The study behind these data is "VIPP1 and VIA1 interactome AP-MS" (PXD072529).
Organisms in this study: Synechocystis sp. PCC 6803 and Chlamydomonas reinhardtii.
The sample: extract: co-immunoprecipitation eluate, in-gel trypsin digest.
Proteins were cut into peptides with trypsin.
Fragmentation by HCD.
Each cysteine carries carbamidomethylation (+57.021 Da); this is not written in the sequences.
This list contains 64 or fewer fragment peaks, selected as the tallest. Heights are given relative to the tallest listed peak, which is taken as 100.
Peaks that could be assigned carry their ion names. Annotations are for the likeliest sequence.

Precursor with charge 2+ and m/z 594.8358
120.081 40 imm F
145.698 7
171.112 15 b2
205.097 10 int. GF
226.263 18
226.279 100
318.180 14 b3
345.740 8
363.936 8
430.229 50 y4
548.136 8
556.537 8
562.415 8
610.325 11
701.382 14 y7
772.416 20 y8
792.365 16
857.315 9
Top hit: IGFVAGTIPADK
Posterior probability: 90%
Other candidates: nothing close
Formula: C55H89N13O16
Precursor error: +1.7 ppm
Share of listed intensity explained: 45%
Backbone bonds with an ion: 5 of 11
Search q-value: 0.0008
Protein: V-type proton ATPase subunit a (CHLRE_09g402500v5, A8J1K0)
Taxon: Chlamydomonas reinhardtii
Observed mass: 1187.657 Da